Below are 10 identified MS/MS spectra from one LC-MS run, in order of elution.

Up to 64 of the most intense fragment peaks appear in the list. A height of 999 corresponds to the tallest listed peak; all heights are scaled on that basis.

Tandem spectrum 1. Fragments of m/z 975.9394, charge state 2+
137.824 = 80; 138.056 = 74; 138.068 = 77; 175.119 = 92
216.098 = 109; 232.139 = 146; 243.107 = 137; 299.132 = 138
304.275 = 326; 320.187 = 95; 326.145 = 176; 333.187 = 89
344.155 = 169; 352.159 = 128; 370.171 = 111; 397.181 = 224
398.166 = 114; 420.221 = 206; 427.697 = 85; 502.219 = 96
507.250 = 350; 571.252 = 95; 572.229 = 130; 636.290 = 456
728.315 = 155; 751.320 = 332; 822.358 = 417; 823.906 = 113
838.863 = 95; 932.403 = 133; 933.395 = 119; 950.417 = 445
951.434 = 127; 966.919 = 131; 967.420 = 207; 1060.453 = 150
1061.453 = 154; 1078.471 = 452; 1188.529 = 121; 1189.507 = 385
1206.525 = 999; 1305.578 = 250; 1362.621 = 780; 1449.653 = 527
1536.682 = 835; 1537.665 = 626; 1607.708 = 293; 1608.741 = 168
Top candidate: AGNTASSGVQQQADESSTGR (prob. 0.99)
Matched intensity: 81%; Backbone bonds with an ion: 17 of 19
Fragment annotation:
175.12 y1
216.10 int NT
232.14 y2
243.11 b3
326.15 b4-H2O
333.19 y3
344.16 b4
397.18 b5-H2O
398.17 b5-NH3
420.22 y4
502.22 b6
507.25 y5
571.25 b7-H2O
572.23 b7-NH3
636.29 y6
728.32 b9-NH3
751.32 y7
822.36 y8
932.40 y9-H2O
933.40 y9-NH3
950.42 y9
966.92 p-H2O^2
967.42 p-NH3^2
1060.45 y10-H2O
1061.45 y10-NH3
1078.47 y10
1188.53 y11-H2O
1189.51 y11-NH3
1206.53 y11
1305.58 y12
1362.62 y13
1449.65 y14
1536.68 y15
1607.71 y16

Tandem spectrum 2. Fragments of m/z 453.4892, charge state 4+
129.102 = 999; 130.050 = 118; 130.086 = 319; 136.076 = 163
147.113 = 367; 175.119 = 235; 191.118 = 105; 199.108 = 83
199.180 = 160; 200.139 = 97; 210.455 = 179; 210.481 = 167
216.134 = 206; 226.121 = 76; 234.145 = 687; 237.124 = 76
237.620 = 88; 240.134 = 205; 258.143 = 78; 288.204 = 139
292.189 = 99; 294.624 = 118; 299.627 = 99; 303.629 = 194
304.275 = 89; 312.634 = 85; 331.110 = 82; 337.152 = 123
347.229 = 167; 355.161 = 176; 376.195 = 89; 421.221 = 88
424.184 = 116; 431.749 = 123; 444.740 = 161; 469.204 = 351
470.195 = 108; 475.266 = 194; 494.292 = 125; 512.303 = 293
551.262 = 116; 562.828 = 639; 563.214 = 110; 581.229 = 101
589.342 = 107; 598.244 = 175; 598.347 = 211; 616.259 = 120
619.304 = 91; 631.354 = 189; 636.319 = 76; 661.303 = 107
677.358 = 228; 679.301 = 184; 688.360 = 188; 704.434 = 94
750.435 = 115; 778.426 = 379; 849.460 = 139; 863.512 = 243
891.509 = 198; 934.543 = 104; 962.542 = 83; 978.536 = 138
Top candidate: EKDNEATYRPIFISK (prob. 0.99)
Matched intensity: 48%; Backbone bonds with an ion: 8 of 14
Fragment annotation:
129.10 y1-H2O
130.09 y1-NH3
136.08 Y immonium
147.11 y1
216.13 y2-H2O
234.15 y2
240.13 b2-H2O
258.14 b2
299.63 b5-H2O^2
347.23 y3
355.16 b3-H2O
421.22 int TYR
469.20 b4-H2O
512.30 y8^2
562.83 y9^2
589.34 y10-H2O^2
598.24 b5-H2O
598.35 y10^2
616.26 b5
704.43 y6

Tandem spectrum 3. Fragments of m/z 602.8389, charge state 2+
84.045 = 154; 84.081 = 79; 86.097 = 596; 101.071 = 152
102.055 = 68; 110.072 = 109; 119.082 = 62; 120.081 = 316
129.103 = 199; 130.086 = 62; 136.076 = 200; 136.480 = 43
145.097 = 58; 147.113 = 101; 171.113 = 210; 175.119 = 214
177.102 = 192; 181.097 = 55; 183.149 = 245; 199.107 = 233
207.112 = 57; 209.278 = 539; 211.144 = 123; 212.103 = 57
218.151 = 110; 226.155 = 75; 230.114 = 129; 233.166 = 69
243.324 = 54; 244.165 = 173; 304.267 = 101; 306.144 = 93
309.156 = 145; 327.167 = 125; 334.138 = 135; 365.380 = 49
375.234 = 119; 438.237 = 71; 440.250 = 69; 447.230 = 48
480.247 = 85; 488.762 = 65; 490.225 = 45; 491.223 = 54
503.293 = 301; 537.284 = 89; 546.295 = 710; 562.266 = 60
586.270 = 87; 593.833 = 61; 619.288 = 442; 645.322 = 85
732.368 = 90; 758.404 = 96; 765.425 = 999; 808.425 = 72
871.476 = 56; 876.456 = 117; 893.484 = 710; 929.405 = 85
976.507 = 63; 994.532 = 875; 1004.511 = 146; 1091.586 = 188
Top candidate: LPTQYVQTVR (prob. 0.99)
Matched intensity: 61%; Backbone bonds with an ion: 7 of 9
Fragment annotation:
84.05 Q-NH3 immonium
86.10 L/I immonium
101.07 Q immonium
136.08 Y immonium
171.11 int PT-CO
175.12 y1
181.10 int PT-H2O
183.15 a2
199.11 int PT
211.14 b2
212.10 int TQ-H2O
230.11 int TQ
309.16 int PTQ-H2O
327.17 int PTQ
375.23 y3
438.24 y7-H2O^2
440.25 b4
488.76 y8-H2O^2
503.29 y4
546.30 y9^2
593.83 p-H2O^2
765.43 y6
876.46 y7-NH3
893.48 y7
994.53 y8
1091.59 y9

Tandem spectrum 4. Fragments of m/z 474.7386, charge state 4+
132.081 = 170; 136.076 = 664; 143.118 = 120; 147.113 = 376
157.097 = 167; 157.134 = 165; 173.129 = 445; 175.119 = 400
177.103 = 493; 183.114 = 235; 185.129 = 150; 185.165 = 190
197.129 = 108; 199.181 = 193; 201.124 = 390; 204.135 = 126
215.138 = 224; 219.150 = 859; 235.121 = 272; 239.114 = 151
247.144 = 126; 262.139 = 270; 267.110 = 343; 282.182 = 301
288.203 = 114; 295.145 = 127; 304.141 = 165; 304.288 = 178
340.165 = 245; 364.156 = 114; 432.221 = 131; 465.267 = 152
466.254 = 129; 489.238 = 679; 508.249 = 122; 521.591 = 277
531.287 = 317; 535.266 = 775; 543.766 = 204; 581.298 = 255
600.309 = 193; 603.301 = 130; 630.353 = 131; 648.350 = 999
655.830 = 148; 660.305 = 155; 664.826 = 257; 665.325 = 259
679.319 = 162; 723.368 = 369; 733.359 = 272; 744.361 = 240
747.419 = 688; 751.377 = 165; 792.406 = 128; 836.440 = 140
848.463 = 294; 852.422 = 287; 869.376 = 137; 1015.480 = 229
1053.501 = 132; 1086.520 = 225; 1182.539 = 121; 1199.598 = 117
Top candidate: FVSPHELAYTFRGEDK (prob. 0.99)
Matched intensity: 38%; Backbone bonds with an ion: 11 of 15
Fragment annotation:
136.08 Y immonium
147.11 y1
219.15 a2
247.14 b2
262.14 y2
340.17 b6-H2O^2
432.22 b8-H2O^2
489.24 y12^3
508.25 y8^2
521.59 y13^3
543.77 y9^2
600.31 y10^2
655.83 y11-H2O^2
664.83 y11^2
665.33 y11^2 iso1
679.32 b6-H2O
733.36 y12^2
751.38 y6
792.41 b7-H2O
852.42 y7
1015.48 y8
1086.52 y9
1199.60 y10
Likely co-fragmented peptide: VTVLSLC[Carbamidomethyl]R [z=2] - y1 175.12, b2 201.12, y4 535.27, y5 648.35, y6 747.42, y7 848.46

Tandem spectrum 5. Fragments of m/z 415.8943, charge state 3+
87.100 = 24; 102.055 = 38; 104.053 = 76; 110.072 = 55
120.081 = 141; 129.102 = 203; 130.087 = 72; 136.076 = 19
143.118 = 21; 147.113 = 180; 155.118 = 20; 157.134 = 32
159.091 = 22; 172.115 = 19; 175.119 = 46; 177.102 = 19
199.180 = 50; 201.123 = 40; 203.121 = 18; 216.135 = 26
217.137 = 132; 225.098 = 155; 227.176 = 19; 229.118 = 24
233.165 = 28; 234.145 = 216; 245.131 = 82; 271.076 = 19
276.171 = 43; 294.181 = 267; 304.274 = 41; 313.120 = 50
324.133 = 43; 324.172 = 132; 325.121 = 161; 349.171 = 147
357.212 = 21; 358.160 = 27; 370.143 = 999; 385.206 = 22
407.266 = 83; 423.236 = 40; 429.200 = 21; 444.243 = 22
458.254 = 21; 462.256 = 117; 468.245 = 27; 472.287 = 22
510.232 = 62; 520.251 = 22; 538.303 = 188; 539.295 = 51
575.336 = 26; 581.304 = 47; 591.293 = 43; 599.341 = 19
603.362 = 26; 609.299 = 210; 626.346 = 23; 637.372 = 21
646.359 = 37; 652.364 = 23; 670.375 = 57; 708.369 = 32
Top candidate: SHVVDAVMIFK (prob. 0.99)
Matched intensity: 38%; Backbone bonds with an ion: 7 of 10
Fragment annotation:
104.05 M immonium
110.07 H immonium
120.08 F immonium
129.10 y1-H2O
130.09 y1-NH3
147.11 y1
225.10 b2
276.17 y2-H2O
294.18 y2
385.21 int VVDA
407.27 y3
423.24 b4
520.25 b5-H2O
538.30 y4
581.30 a6
591.29 b6-H2O
609.30 b6
637.37 y5
708.37 b7

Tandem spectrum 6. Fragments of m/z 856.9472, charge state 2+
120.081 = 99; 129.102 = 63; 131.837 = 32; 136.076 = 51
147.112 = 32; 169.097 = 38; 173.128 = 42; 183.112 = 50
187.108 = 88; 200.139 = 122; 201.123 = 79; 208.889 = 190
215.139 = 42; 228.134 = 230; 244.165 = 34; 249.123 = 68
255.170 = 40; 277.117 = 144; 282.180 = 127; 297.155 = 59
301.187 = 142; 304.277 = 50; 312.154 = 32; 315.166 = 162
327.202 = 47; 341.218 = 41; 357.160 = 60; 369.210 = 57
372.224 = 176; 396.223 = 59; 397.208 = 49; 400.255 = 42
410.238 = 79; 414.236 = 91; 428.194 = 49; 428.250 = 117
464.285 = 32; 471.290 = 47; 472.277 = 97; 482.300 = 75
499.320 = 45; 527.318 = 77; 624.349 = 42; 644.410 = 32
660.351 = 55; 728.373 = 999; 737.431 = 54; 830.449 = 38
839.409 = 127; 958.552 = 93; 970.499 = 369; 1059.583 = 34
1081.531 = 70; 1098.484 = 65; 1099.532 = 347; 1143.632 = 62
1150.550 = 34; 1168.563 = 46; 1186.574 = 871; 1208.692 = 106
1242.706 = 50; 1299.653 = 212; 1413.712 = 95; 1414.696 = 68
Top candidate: VSLNLSELEPC[Carbamidomethyl]VAGPK (prob. 0.99)
Matched intensity: 73%; Backbone bonds with an ion: 12 of 15
Fragment annotation:
129.10 y1-H2O
147.11 y1
169.10 b2-H2O
173.13 int SL-CO
183.11 int SL-H2O
187.11 b2
200.14 int LN-CO
201.12 int SL
228.13 int LN
244.17 y2
282.18 b3-H2O
297.16 int SLN-H2O
301.19 y3
315.17 int SLN
341.22 int LNL
357.16 int PC[Carbamidomethyl]V
372.22 y4
396.22 b4-H2O
397.21 b4-NH3
414.24 b4
428.19 int PC[Carbamidomethyl]VA
428.25 int SLNL
471.29 y5
499.32 a5
527.32 b5
728.37 y7
839.41 y8-H2O
970.50 y9
1081.53 y10-H2O
1099.53 y10
1168.56 y11-H2O
1186.57 y11
1299.65 y12
1413.71 y13

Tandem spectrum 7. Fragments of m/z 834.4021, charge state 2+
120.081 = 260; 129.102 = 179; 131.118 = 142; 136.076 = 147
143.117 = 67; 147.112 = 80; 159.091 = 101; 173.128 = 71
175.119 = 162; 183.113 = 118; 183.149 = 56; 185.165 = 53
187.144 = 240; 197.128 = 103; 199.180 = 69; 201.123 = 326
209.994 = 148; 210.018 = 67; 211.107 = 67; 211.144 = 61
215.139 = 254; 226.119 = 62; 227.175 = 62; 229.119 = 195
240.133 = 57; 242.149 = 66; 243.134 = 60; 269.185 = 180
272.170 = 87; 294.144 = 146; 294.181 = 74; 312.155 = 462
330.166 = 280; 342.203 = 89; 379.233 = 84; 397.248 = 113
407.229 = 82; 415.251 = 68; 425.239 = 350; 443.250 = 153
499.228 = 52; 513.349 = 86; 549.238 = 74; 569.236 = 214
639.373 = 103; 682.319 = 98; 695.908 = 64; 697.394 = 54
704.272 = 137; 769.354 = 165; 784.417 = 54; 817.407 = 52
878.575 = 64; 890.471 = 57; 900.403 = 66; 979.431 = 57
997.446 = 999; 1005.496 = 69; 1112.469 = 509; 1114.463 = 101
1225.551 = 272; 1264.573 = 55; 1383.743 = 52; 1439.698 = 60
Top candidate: EVTLIDPMSLC[Carbamidomethyl]DFK (prob. 0.99)
Matched intensity: 66%; Backbone bonds with an ion: 11 of 13
Fragment annotation:
120.08 F immonium
129.10 y1-H2O
147.11 y1
187.14 int TL-CO
197.13 int TL-H2O
199.18 int LI-CO
201.12 a2
211.11 b2-H2O
215.14 int TL
227.18 int LI
229.12 b2
294.18 y2
312.16 b3-H2O
330.17 b3
342.20 int LID
425.24 b4-H2O
443.25 b4
499.23 y8^2
569.24 y4
682.32 y5
704.27 int PMSLC[Carbamidomethyl]D
769.35 y6
900.40 y7
979.43 y8-H2O
997.45 y8
1112.47 y9
1225.55 y10
1439.70 y12

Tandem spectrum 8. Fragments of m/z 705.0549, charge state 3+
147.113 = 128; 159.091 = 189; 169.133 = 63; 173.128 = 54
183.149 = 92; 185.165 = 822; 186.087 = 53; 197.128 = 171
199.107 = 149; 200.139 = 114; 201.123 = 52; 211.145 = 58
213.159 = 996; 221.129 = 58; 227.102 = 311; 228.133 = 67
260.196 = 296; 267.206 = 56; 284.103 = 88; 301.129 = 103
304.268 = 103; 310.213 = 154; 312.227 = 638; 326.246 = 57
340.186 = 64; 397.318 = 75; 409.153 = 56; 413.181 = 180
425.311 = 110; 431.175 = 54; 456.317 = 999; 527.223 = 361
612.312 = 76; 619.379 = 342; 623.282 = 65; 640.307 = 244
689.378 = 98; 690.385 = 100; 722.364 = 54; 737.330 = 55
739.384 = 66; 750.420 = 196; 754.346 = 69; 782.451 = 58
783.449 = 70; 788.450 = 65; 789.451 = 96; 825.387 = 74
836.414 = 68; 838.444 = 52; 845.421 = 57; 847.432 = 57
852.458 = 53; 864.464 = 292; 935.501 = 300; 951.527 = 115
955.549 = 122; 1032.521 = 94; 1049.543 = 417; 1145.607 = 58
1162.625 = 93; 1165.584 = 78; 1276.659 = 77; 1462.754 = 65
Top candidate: LVVLPEWNINANMYPVLK (prob. 0.99)
Matched intensity: 83%; Backbone bonds with an ion: 14 of 17
Fragment annotation:
147.11 y1
159.09 W immonium
169.13 int PV-CO
183.15 int LP-CO
185.17 a2
186.09 int NA
197.13 int PV
199.11 int PE-CO
200.14 int NI-CO
211.15 int LP
213.16 b2
227.10 int PE
228.13 int NI
260.20 y2
301.13 int WN
310.21 int VLP
312.23 b3
340.19 int LPE
397.32 a4
409.15 int NMY
413.18 int PEW
425.31 b4
456.32 y4
527.22 int PEWN
619.38 y5
640.31 int PEWNI
750.42 y6
754.35 int PEWNIN
836.41 y14-NH3^2
847.43 y7-NH3
864.46 y7
935.50 y8
951.53 b8
1032.52 y9-NH3
1049.54 y9
1145.61 y10-NH3
1162.63 y10
1276.66 y11
1462.75 y12

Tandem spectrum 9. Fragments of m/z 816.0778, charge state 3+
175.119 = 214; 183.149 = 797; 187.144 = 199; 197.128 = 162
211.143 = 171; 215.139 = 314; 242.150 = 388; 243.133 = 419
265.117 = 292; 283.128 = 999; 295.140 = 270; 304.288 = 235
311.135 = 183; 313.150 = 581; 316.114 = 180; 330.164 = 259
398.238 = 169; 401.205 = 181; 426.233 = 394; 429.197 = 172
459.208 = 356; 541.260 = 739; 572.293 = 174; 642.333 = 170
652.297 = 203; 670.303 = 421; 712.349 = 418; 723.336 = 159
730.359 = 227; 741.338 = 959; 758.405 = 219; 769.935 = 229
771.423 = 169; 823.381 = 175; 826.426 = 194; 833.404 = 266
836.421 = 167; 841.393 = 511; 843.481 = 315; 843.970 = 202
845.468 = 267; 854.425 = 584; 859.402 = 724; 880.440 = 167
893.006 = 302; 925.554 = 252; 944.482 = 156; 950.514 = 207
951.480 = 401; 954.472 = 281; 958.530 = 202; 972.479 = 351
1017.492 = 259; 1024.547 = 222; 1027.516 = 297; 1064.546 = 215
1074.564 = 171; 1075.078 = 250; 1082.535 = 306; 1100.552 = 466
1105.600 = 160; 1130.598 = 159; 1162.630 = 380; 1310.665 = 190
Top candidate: IESELGTEIQPIPSQIDEAIYT (prob. 0.90)
Matched intensity: 47%; Backbone bonds with an ion: 10 of 21
Fragment annotation:
215.14 a2
243.13 b2
265.12 y2-H2O
283.13 y2
295.14 int PSQ-H2O
313.15 int PSQ
316.11 int DEA
330.16 b3
401.21 int ELGT
426.23 int IPSQ
429.20 int IDEA
459.21 b4
541.26 int PSQID
572.29 b5
670.30 int PSQIDE
712.35 b7-H2O
730.36 b7
841.39 b8-H2O
859.40 b8
954.47 b9-H2O
972.48 b9
1082.54 b10-H2O
1100.55 b10
1310.67 b12

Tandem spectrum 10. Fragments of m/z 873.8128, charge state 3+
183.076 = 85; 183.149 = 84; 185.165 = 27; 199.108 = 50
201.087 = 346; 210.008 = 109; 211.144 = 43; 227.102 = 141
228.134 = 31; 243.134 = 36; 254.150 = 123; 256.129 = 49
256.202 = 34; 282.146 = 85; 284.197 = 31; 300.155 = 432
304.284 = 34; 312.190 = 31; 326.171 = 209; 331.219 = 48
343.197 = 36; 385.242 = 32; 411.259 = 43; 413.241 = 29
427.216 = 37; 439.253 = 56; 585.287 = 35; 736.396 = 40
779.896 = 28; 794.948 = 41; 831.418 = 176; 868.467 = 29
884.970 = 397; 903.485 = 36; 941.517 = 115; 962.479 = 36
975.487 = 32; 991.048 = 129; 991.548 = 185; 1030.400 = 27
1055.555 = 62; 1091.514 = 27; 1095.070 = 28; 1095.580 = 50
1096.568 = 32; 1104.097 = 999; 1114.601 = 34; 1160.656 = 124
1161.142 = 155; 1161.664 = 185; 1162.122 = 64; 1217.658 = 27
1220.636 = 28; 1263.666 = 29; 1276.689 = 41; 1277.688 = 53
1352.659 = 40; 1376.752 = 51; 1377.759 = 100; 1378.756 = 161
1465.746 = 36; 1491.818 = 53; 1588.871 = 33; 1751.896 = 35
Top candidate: EAVLPEVLPLIEASLVDANWERR (prob. 0.90)
Matched intensity: 67%; Backbone bonds with an ion: 10 of 22
Fragment annotation:
183.08 b2-H2O
183.15 int LP-CO
199.11 int PE-CO
201.09 b2
211.14 int LP
227.10 int PE
243.13 int IE
282.15 b3-H2O
284.20 int AVL
300.16 b3
326.17 int PEV
331.22 y2
385.24 a4
413.24 b4
439.25 int VLPE
779.90 y13^2
831.42 y6
884.97 y15^2
941.52 y16^2
991.05 y17^2
991.55 y17^2 iso1
1055.56 y18^2
1095.07 y19-H2O^2
1095.58 y19-NH3^2
1104.10 y19^2
1160.66 y20^2
1751.90 y15-NH3

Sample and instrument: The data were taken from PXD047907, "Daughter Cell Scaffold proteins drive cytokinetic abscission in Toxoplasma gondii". The sample material stems from Toxoplasma gondii GT1. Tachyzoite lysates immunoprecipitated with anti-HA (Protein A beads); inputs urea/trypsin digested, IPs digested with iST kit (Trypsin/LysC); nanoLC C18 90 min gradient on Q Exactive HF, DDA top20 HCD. Cleavage enzyme: trypsin.